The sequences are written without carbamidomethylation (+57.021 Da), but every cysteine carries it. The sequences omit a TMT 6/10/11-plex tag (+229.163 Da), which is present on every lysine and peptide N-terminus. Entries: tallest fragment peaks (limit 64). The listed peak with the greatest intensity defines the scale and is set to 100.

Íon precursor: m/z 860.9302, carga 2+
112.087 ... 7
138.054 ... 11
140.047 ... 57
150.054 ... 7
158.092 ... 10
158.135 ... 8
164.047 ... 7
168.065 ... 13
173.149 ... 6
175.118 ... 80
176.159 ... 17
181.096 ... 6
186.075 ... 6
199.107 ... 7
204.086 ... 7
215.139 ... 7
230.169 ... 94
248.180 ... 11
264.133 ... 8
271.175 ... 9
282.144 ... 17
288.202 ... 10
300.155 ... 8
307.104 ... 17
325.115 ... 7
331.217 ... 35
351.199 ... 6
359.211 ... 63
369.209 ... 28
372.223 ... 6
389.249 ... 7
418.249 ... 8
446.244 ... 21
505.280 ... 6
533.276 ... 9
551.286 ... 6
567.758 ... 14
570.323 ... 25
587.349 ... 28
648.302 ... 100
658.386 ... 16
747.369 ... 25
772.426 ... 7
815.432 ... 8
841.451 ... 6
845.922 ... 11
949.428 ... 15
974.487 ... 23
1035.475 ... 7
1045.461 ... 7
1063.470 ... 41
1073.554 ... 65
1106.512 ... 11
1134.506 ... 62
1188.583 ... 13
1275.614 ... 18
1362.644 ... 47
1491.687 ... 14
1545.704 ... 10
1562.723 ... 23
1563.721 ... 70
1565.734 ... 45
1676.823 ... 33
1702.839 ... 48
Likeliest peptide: ESSDVDSNAPTTLR
Confidence: 0.99
Other candidates: n/a
PTMs: only the fixed ones | Monoisotopic mass: 1719.8478 Da | Precursor mass error: -1.1 ppm | Explained intensity: 65% | Backbone bonds with an ion: 11 of 13 | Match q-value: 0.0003 | Source protein: K Homology domain-containing protein (NEMVEDRAFT_v1g170326, A7SGC0) | Species: Nematostella vectensis
Interpreted peaks: 175.118 (y1+), 288.202 (y2+), 389.249 (y3+), 587.349 (y5+), 658.386 (y6+), 772.426 (y7+), 974.487 (y9+), 1073.554 (y10+), 1188.583 (y11+), 1275.614 (y12+), 1362.644 (y13+), 359.211 (b1+), 446.244 (b2+), 533.276 (b3+), 648.302 (b4+), 747.369 (b5+), 949.428 (b7+), 1063.470 (b8+), 1134.506 (b9+), 158.092 (y1-NH3+), 271.175 (y2-NH3+), 372.223 (y3-NH3+), 570.323 (y5-NH3+), 841.451 (y8-H2O+), 1045.461 (b8-H2O+), 331.217 (a1+), 418.249 (a2+), 505.280 (a3+), 1035.475 (a8+), 1106.512 (a9+), 181.096 (int PT-H2O), 199.107 (int PT), 215.139 (int TL), 282.144 (int PTT-H2O), 300.155 (int PTT), 112.087 (immonium R-NH3), 230.169 (cleaved tag)

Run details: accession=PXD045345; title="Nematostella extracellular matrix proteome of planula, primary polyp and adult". The material is from Nematostella vectensis. Sample details: material: decellularized mesoglea (extracellular matrix). Protein digestion was performed with trypsin. Acquisition instrument: Q Exactive.